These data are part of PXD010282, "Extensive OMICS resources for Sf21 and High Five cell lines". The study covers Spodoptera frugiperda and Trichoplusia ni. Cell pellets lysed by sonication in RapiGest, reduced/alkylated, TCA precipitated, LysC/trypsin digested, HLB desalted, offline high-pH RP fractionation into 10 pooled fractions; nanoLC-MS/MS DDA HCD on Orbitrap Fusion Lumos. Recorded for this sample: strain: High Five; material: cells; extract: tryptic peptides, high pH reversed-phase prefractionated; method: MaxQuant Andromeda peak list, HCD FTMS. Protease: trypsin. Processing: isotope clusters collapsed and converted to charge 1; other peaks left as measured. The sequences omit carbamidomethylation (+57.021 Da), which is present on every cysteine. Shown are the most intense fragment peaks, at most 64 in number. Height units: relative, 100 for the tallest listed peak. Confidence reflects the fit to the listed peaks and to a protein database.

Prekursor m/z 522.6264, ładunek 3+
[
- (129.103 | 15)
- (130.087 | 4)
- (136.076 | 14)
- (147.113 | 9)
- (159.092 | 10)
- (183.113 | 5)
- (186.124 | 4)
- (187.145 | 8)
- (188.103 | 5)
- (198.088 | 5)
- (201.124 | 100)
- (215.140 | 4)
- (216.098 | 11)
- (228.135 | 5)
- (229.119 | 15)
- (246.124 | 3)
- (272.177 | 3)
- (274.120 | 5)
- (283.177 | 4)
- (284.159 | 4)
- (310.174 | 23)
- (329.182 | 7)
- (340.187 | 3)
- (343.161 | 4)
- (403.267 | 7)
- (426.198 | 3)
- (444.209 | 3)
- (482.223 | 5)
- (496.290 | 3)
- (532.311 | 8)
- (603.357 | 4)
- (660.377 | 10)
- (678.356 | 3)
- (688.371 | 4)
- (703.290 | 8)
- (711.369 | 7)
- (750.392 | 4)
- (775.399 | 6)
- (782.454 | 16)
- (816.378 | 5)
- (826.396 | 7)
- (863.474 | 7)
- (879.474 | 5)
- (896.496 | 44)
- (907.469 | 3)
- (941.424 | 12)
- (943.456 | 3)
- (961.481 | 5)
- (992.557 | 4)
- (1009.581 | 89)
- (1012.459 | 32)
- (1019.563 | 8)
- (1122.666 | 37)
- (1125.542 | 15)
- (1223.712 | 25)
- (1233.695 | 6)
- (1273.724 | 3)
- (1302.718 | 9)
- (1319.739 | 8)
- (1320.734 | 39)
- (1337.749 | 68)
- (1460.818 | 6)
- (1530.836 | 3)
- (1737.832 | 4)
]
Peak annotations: 129.103 is y1-H2O, 130.087 is y1-NH3, 147.113 is y1, 186.124 is internal GK, 187.145 is internal TI-CO, 188.103 is internal NT-CO, 198.088 is internal NT-H2O, 201.124 is a2, 215.140 is internal TI, 216.098 is internal NT, 228.135 is internal LN, 229.119 is b2, 329.182 is internal LNT, 343.161 is b3, 403.267 is y4, 426.198 is b4-H2O, 444.209 is b4, 496.290 is y9-H2O^2+, 532.311 is y5, 603.357 is y11-H2O^2+, 660.377 is y12-H2O^2+, 782.454 is y7, 879.474 is y8-NH3, 896.496 is y8, 992.557 is y9-NH3, 1009.581 is y9, 1122.666 is y10, 1223.712 is y11, 1319.739 is y12-H2O, 1320.734 is y12-NH3, 1337.749 is y12
Proposed peptides:
1. DLNTILNLHEAGKK: 99%
Mods: none
Formula: C68H116N20O22
Precursor mass error: +0.0 ppm
Matched intensity: 70%
Cleavages seen: 9 of 13
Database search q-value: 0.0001
Precursor neutral mass: 1564.857 Da
Order not shown by the fragments: D1-L2, L8-H9, A11-K13